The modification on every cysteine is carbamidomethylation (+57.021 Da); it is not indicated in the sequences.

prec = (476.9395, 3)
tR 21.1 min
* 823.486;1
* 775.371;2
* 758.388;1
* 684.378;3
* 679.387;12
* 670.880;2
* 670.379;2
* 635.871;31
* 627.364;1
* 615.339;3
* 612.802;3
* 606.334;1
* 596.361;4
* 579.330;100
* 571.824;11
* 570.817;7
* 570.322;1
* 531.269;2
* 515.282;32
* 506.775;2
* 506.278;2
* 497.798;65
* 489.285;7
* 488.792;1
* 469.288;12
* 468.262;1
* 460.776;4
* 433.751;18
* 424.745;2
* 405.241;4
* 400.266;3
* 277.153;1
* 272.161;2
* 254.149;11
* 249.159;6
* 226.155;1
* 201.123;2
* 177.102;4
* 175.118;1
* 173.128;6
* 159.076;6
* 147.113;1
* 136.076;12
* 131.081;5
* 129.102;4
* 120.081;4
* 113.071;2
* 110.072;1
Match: ASLYGPNIGRPRK, probability 99%
Chemical formula: C63H105N21O17 | Mass error: -2.1 ppm | Share of listed intensity explained: 83% | Cleavages seen: 7 of 12 | Order not fixed by the main ion series: P6-R10, P11-R12
Identified fragments: y1-H2O (129.102) | a2 (131.081) | Y immonium (136.076) | y1 (147.113) | b2 (159.076) | internal-SL-CO (173.128) | internal-SL (201.123) | internal-LY-CO (249.159) | b3-H2O (254.149) | b3 (272.161) | internal-LY (277.153) | y3 (400.266) | y8-NH3^2+ (460.776) | y8^2+ (469.288) | y9-NH3^2+ (489.285) | y9^2+ (497.798) | b10^2+ (515.282) | y10-NH3^2+ (570.817) | y10^2+ (579.330) | y5-NH3 (596.361) | y11-NH3^2+ (627.364) | y11^2+ (635.871) | y12-H2O^2+ (670.379) | y12-NH3^2+ (670.880) | y12^2+ (679.387) | y7-NH3 (823.486)

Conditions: Recorded for this sample: run type: standard. Fragmentation method: HCD. Sample: chemically synthesised peptides.